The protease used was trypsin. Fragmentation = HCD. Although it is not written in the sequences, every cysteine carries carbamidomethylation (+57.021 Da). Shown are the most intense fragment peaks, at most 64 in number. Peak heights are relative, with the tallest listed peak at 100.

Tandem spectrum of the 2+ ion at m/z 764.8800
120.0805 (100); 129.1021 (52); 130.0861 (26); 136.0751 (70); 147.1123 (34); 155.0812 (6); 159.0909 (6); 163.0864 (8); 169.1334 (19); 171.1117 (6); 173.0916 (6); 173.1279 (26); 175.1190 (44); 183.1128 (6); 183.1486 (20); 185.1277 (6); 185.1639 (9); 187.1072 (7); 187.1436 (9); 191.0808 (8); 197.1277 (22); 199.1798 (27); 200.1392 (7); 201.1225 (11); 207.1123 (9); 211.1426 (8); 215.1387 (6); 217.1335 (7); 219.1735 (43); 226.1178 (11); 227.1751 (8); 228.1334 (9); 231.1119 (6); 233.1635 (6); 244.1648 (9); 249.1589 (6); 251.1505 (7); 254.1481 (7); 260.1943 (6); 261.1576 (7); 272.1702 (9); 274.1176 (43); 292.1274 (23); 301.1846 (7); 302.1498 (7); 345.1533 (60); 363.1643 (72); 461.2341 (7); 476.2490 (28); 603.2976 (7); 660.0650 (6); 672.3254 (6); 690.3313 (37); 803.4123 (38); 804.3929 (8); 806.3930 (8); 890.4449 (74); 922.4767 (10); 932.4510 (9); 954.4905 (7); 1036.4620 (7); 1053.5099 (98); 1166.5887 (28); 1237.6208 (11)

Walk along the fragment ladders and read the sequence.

The precursor ion (m/z 764.8800, charge 2+) has a neutral mass of 1527.745 Da.

y ladder as read from the C-terminus, with water plus a proton (19.018) as the base:
y1 175.1190: +156.1012 = R
y ion 603.2976: +428.1786 = a stretch that the mass alone does not identify
y ion 690.3313: +87.0337 = S
y ion 803.4123: +113.0810 = L/I
y ion 890.4449: +87.0326 = S
y ion 1053.5099: +163.0650 = Y
y ion 1166.5887: +113.0788 = L/I
y ion 1237.6208: +71.0321 = A
The last y ion falls 291.13 short of MH+, which corresponds to possibly Q + Y (order not shown)

b ions, from the N-terminus, starting at a proton (1.007):
b1 191.0808: +190.0735 = F with the terminal +43.01
b2 292.1274: +101.0466 = T
b3 363.1643: +71.0369 = A
b4 476.2490: +113.0847 = L/I

What the steps support is (carb)-FTALYSLS{428.1786}R; they leave the rest open. I and L are not distinguished.

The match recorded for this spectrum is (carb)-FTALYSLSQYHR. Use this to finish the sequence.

Gap 428.1786 -> QYH (428.181)
The whole peptide comes to 1527.747 Da, against 1527.745 measured.

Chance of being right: 99%
Explained peaks:
175.1190 → y1
603.2976 → y4
690.3313 → y5
803.4123 → y6
890.4449 → y7
1053.5099 → y8
1166.5887 → y9
1237.6208 → y10
191.0808 → b1
292.1274 → b2
363.1643 → b3
476.2490 → b4
672.3254 → y5-H2O
274.1176 → b2-H2O
345.1533 → b3-H2O
163.0864 → a1
155.0812 → int(TA-H2O)
173.0916 → int(TA)
173.1279 → int(SL-CO)
183.1128 → int(SL-H2O)
185.1277 → int(AL)
201.1225 → int(SL)
120.0805 → imm F
136.0751 → imm Y